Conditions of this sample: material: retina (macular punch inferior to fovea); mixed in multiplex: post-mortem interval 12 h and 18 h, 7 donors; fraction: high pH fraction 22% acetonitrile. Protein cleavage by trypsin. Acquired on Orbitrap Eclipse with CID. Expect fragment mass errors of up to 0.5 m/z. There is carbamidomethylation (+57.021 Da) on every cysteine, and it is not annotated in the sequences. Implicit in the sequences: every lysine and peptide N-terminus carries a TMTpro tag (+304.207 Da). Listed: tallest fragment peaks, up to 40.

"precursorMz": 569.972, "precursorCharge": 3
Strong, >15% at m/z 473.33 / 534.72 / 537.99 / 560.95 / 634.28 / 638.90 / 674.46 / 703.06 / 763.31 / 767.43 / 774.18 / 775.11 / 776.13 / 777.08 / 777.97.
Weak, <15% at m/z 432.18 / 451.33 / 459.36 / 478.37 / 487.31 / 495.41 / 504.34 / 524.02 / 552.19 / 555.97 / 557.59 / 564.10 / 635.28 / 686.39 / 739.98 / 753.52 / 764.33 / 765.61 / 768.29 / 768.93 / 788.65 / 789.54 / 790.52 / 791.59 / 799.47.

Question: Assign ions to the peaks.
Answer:
y_4	432.18
y_6	634.28
y_7	763.31
b_5^2	473.33
b_6^2	537.99
b_8^2	638.90
b_9^2	674.46
b_10^2	703.06
b_11^2	767.43
b_3-NH3	686.39
b_4-NH3	799.47
y_6 13C	635.28
y_7 13C	764.33

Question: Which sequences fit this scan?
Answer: IRELEEAMAGER - 99%

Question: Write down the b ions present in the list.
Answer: b5, b6, b8, b9, b10 and b11.

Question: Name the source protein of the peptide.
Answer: Lamin-B2 (LMNB2, Q03252), residues 335 to 346.

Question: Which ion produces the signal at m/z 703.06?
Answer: m/z 703.06 = b_10^2; the first 10 residues (IRELEEAMAG), charge 2+.